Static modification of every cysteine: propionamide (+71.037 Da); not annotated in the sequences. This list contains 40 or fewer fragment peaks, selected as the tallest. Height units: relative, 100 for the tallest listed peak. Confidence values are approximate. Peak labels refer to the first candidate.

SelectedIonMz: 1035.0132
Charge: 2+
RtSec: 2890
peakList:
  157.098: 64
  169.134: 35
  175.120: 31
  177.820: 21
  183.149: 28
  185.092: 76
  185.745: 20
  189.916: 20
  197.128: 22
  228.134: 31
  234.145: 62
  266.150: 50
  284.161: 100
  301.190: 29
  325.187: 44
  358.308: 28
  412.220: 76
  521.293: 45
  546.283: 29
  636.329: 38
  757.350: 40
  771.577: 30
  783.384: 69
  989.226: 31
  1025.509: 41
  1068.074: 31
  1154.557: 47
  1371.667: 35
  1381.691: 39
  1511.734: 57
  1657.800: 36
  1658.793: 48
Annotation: [(157.098, "a2"), (169.134, "PV-CO internal"), (185.092, "b2"), (197.128, "PV internal"), (228.134, "VQ internal"), (234.145, "y2"), (266.150, "b3-H2O"), (284.161, "b3"), (325.187, "PVQ internal"), (412.220, "b4"), (521.293, "y5"), (636.329, "y6"), (783.384, "y7"), (1025.509, "y9"), (1154.557, "y10"), (1381.691, "y12"), (1657.800, "y14"), (1658.793, "y14 M+1")]
Suggested sequence: SPVQFENLEEIFDTSVSK (confident, 99%)
Chemical formula: C92H141N21O33 | Precursor mass error: +5.7 ppm | Cleavages seen: 10 of 17 | From protein: Dystonin (DST, Q03001) | Protein positions: 2919-2936 | Species: Homo sapiens | Stretches of unproven order: S1-P2, F5-E6, N7-L8, E10-I11, T14-V16, S17-K18

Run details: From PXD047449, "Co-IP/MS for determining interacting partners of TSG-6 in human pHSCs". This sample is of Homo sapiens origin. Sample conditions: material: primary hepatic stellate cells; treatment: recombinant His-tagged TSG-6; time: 2 h; extract: anti-His tag co-immunoprecipitation. The protease used was trypsin. The mass spectrometer used was Orbitrap Fusion, with HCD as the fragmentation method.